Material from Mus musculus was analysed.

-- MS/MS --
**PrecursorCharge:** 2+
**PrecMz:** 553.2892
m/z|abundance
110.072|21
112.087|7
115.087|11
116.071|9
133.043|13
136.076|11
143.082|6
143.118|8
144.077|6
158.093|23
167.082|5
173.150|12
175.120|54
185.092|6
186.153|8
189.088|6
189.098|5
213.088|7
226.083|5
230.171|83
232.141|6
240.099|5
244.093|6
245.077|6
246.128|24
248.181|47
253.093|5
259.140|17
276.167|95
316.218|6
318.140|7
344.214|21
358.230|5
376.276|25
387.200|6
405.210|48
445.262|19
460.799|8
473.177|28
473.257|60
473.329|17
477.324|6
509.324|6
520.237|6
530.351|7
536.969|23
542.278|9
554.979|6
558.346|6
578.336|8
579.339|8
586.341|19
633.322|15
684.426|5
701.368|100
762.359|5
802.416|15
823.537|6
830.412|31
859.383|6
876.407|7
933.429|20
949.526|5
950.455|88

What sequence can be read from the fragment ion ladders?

The precursor, m/z 553.2892 with charge state 2+, has neutral mass 1104.564 Da.

y series, reading in from the C-terminus, initial value water plus a proton (19.018):
y1 175.120: +156.102 = R
y3 405.210: +230.090 = tentatively E + T, or M + V, order unknown
y4 520.237: +115.027 = perhaps D
y5 633.322: +113.085 = L/I
y6 762.359: +129.037 = perhaps E
End of the y ladder to MH+: 343.21 = N with the terminal +229.16

Series: b; read from: N-terminus; start: a proton (1.007):
b1 344.214: +343.207 = N with the terminal +229.16
b2 473.257: +129.043 = perhaps E
b3 586.341: +113.084 = L/I
b4 701.368: +115.027 = perhaps D
b5 802.416: +101.048 = T
Delta mass, final b ion to full peptide (MH+ minus water): 285.14 = tentatively E + R, or V + W, order unknown

Joining the ladders at b 802.416 and y 175.120: 129.04 = perhaps E

Result: (+229.16)-N{129.043}L{115.027}T{129.04}R, incomplete where a mass is shown. L stands for leucine or isoleucine, which have the same mass.

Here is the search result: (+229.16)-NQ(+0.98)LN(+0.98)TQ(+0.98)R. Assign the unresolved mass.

The gap of 129.043 is Q(+0.98), calculated 129.043.
The gap of 115.027 is N(+0.98), calculated 115.027.
The gap of 129.04 is Q(+0.98), calculated 129.043.
Whole peptide: calculated 1104.561 Da, measured 1104.564.

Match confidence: 99%
Fragment assignments:
175.12  y1 +R
405.21  y3 +TQ(+0.98)
520.24  y4 +N(+0.98)
633.32  y5 +L
762.36  y6 +Q(+0.98)
344.21  b1 +(+229.16)-N
473.26  b2 +Q(+0.98)
586.34  b3 +L
701.37  b4 +N(+0.98)
802.42  b5 +T
158.09  y1-NH3
387.20  y3-H2O
316.22  a1
445.26  a2
558.35  a3
112.09  Imm-R-NH3
230.17  tag ion